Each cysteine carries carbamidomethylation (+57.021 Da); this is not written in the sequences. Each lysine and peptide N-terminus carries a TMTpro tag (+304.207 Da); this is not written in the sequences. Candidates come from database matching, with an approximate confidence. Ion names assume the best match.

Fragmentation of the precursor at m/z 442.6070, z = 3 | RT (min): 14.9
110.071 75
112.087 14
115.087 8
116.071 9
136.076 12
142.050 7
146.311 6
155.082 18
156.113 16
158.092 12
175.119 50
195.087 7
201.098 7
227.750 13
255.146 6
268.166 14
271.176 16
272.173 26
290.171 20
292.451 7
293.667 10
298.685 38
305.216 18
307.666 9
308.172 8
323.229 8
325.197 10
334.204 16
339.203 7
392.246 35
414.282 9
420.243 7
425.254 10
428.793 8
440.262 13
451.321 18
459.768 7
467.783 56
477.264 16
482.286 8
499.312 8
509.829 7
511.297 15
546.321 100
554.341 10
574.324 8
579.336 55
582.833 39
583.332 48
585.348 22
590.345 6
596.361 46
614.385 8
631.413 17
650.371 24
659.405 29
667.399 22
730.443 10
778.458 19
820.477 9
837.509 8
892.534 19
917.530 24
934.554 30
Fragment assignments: 112.087 -> imm R-NH3, 155.082 -> int(PG), 158.092 -> y1-NH3, 175.119 -> y1, 255.146 -> y2-NH3, 268.166 -> int(PGL), 272.173 -> y2, 290.171 -> y5-NH3++, 298.685 -> y5++, 305.216 -> whole tag, 325.197 -> int(PAR), 334.204 -> y6++, 339.203 -> int(PGLA), 392.246 -> b1, 467.783 -> y9++, 482.286 -> y4-NH3, 499.312 -> y4, 546.321 -> b3, 579.336 -> y5-NH3, 596.361 -> y5, 631.413 -> a4, 650.371 -> y6-NH3, 659.405 -> b4, 667.399 -> y6, 730.443 -> b5, 820.477 -> y8-NH3, 837.509 -> y8, 917.530 -> y9-NH3, 934.554 -> y9
Top hit: SPGLAPARPR (prob. 0.90)
Mass error: +6.9 ppm
Bonds covered: 8 of 9
Organism: Homo sapiens
Observed mass: 1324.799 Da
Residues whose order the peaks leave open: A7-R8

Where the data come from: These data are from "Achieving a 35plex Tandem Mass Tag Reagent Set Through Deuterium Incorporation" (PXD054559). Sample: Homo sapiens. Experimental condition: material: cells. Peptides were generated by digestion with trypsin. The peptide ions were fragmented by HCD.